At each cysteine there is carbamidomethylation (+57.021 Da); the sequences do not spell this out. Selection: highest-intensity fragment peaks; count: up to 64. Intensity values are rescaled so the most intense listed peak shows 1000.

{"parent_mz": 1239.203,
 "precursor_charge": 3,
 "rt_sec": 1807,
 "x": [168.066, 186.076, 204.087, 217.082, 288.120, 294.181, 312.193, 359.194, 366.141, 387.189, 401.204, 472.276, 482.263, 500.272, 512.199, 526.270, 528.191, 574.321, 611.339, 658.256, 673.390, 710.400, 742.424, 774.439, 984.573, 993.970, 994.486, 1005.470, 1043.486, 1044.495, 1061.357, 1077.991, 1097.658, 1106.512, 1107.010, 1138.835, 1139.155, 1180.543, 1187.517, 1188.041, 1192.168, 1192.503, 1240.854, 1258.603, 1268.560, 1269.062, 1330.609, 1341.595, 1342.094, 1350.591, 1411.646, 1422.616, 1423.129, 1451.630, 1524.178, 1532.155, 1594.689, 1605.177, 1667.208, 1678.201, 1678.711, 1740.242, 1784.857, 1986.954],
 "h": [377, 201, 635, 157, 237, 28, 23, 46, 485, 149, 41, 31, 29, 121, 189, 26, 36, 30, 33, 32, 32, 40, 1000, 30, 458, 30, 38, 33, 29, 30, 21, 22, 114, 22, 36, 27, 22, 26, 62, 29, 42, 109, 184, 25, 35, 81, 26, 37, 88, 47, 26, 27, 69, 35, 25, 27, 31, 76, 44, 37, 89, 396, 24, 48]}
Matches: no confident match

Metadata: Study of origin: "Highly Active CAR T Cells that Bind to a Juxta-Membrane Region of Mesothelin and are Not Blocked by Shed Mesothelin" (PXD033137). Source organism: Homo sapiens. Recorded for this sample: extract: anti-MSLN affinity-purified shed MSLN, trypsin digest; fraction: fraction 5. Digest: trypsin. The mass spectrometer used for acquisition was Orbitrap Fusion.